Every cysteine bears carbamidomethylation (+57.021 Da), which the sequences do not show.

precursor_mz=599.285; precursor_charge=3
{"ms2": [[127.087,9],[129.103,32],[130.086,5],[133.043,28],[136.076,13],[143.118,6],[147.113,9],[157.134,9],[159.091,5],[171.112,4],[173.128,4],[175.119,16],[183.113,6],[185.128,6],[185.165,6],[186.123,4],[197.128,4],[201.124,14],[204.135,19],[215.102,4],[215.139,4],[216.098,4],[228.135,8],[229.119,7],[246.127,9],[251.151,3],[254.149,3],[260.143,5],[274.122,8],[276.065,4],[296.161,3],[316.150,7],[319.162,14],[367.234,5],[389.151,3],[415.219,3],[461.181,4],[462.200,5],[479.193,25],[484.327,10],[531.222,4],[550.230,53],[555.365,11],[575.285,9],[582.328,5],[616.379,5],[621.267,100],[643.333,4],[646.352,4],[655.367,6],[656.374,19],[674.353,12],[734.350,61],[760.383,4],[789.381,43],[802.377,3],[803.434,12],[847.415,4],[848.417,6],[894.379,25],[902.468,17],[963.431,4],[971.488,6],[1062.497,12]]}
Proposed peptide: MKSDLVDLCLAACDGK 99%
Calculated mass: 1794.8314 Da
Matched intensity: 73%
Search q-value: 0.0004
Protein: Phosphoribosylamine--glycine ligase (purD, A0A427KF60)
Residues: 303-318
Measured neutral mass: 1794.833 Da
Residues whose order the peaks leave open: M1-K2, S3-D4
Interpreted peaks:
621.267 → y6
734.350 → y7
550.230 → y5
789.381 → b7
129.103 → y1-H2O
133.043 → immonium C(cam)
894.379 → y8
479.193 → y4
204.135 → y2
902.468 → b8
201.124 → int(DL-CO)
319.162 → y3
1062.497 → b9
674.353 → b6
575.285 → b5
157.134 → int(LA-CO)
246.127 → int(LC-CO)
147.113 → y1
274.122 → int(LC)
316.150 → int(SDL)
229.119 → int(DL)
185.128 → int(LA)
462.200 → b4
260.143 → b2
130.086 → y1-NH3
276.065 → int(CD)
461.181 → y4-H2O
646.352 → a6
186.123 → y2-H2O
215.102 → int(VD)
389.151 → int(DLC)
415.219 → int(SDLV)

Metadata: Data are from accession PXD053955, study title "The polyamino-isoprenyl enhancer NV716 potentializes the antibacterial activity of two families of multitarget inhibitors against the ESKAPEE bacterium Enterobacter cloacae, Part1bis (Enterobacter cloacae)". organism=Enterobacter cloacae. The digestion used trypsin. Measured on Q Exactive Plus. Fragments with a clear isotope pattern were recalculated as singly charged ions.